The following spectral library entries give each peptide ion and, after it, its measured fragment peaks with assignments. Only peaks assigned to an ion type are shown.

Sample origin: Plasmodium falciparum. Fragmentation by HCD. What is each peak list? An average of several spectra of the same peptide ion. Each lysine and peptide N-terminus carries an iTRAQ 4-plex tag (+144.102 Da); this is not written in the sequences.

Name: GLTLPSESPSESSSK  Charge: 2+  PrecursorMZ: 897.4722
- 145.108(0.13) cleaved tag
- 174.135(0.05) a(1)
- 202.130(0.16) b(1)
- 287.220(0.16) a(2)
- 291.216(0.46) y(1)
- 315.216(0.29) b(2)
- 378.248(0.15) y(2)
- 388.268(0.11) a(3)
- 398.253(1.00) b(3)-H2O
- 401.167(0.07) int(PSES)
- 416.263(0.66) b(3)
- 465.280(0.14) y(3)
- 501.353(0.30) a(4)
- 511.337(0.52) b(4)-H2O
- 529.348(0.68) b(4)
- 552.312(0.27) y(4)
- 633.304(0.07) y(11)^2
- 681.354(0.06) y(5)
- 768.387(0.05) y(6)
- 842.474(0.06) b(7)
- 865.440(0.48) y(7)
- 888.470(0.08) parent-H2O^2
- 929.506(0.05) b(8)
- 952.472(0.28) y(8)
- 1081.516(0.06) y(9)
- 1168.545(0.10) y(10)
- 1247.590(0.12) y(11)-H2O
- 1265.599(0.97) y(11)
- 1378.684(0.09) y(12)
ID confidence: very strong, 99%